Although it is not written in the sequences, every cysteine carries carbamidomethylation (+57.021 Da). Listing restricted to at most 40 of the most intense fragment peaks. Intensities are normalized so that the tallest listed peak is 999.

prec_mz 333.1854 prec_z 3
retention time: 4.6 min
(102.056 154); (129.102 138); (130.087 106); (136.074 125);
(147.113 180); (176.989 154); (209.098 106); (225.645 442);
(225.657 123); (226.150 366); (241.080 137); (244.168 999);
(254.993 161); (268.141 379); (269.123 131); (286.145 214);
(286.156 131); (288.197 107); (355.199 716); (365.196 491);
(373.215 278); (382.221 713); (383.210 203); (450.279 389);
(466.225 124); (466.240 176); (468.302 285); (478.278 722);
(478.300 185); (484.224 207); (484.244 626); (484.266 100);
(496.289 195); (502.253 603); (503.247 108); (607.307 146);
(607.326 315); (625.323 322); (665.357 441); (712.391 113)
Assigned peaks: y1 147.113, y2 244.168, y3 373.215, y4 502.253, y6 712.391, b2 286.156, b3 383.210, b4 496.289, b5 625.323, y1-H2O 129.102, y1-NH3 130.087, y3-H2O 355.199, y4-H2O 484.244, b2-H2O 268.141, b2-NH3 269.123, b3-H2O 365.196, b4-H2O 478.278, b5-H2O 607.326, a1 102.056
Peptide candidates:
1) ERPIEEPK, 99%
Formula: C43H72N12O15 | Theoretical neutral mass: 996.5240 Da | Backbone bonds with an ion: 6 of 7 | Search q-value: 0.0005 | Measured neutral mass: 996.534 Da

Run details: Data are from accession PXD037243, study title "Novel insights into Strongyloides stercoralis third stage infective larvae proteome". The sample derives from Strongyloides stercoralis. The study characterises the proteome of Strongyloides stercoralis infective third-stage larvae (iL3) cultured from the stool of an infected person. Identified proteins were annotated by GO and InterPro terms and screened for low homology and predicted B-cell epitopes to propose serodiagnostic candidates. There is no comparison between conditions. Sample details: material: infective third-stage larvae (iL3); time: 3 days agar plate culture; extract: RapiGest SF in TEAB lysate, tryptic digest. enzyme=trypsin. Measurements were performed with TripleTOF 5600 as the instrument.